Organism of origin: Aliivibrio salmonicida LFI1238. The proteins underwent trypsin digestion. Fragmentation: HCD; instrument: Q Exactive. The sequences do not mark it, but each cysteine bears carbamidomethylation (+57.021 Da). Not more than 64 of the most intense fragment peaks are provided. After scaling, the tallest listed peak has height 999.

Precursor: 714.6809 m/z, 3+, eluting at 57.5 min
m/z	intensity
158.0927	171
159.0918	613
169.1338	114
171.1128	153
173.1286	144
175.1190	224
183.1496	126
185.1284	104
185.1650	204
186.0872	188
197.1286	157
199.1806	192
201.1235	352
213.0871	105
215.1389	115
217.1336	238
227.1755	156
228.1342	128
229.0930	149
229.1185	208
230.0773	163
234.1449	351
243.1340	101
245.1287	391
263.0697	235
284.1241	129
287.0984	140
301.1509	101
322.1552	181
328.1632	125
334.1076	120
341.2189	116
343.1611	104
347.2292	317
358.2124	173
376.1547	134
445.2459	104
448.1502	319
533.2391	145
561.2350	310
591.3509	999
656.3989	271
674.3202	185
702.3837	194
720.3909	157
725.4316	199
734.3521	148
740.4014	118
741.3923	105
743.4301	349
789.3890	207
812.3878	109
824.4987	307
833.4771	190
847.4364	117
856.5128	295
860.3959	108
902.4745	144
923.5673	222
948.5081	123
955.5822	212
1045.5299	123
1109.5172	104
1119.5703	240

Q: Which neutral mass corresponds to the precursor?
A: Take the m/z, subtract 1.00728, multiply what remains by 3, and you get 2141.021 Da.

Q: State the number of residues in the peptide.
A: Its length is 18 residues.

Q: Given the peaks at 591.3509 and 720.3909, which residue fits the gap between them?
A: The difference is 129.0400, which corresponds to glutamate (E), residue mass 129.0426.

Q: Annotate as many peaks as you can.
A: 234.14 -> y2+ | 347.23 -> y3+ | 591.35 -> y5+ | 720.39 -> y6+ | 833.48 -> y7+ | 948.51 -> y8+ | 1119.57 -> y10+ | 186.09 -> b2+ | 448.15 -> b4+ | 561.24 -> b5+ | 674.32 -> b6+ | 860.40 -> b7+ | 702.38 -> y6-H2O+ | 1045.53 -> y9-NH3+ | 158.09 -> a2+ | 533.24 -> a5+ | 287.10 -> int(GND) | 334.11 -> int(ADM(+15.99)) | 343.16 -> int(NDL) | 358.21 -> int(PFL) | 376.15 -> int(DM(+15.99)I) | 445.25 -> int(PFLS) | 159.09 -> immonium W

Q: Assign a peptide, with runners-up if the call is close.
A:
  NADM(+15.99)IIWYGNDLEPFLSK 0.99

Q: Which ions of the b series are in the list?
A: b2, b4, b5, b6 and b7.